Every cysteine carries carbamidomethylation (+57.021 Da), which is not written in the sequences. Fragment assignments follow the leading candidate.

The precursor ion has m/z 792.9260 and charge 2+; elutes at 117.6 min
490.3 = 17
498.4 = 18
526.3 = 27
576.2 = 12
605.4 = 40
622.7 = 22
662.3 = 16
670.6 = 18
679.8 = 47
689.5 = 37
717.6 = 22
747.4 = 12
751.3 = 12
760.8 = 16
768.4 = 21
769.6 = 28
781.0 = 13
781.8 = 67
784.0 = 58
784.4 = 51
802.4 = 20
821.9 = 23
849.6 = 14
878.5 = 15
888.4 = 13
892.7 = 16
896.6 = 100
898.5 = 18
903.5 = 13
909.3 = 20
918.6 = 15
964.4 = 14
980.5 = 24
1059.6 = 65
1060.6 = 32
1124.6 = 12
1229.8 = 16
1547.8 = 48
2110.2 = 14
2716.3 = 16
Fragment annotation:
- 896.6: y7
- 1059.6: y8
- 784.0: precursor-18^2
- 679.8: y11^2
- 605.4: y5
- 689.5: b6
- 1060.6: y8 M+1
- 526.3: b5
- 980.5: b8
- 768.4: y6
- 498.4: a5
- 490.3: y4
- 1229.8: y10
- 878.5: y7-18
- 751.3: y6-17
Rank 1: LIEGLYQYDTLTR
Chance of being right: 0.99
Chemical formula: C72H113N17O23
Explained intensity: 50%
Backbone bonds with an ion: 7 of 12
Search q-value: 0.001
Organism: Desulfonema magnum
Measured neutral mass: 1583.837 Da

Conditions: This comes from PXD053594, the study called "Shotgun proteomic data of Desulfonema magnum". Origin (species): Desulfonema magnum str. Montpellier. Sample conditions: material: cells; medium: 3-phenylpropanoate; extract: whole-cell lysate, in-solution tryptic digest (shotgun). The peptides come from proteins digested with trypsin. Source instrument: Bruker Daltonics amaZon series. Fragment masses are of low resolution, good to about 0.5 m/z.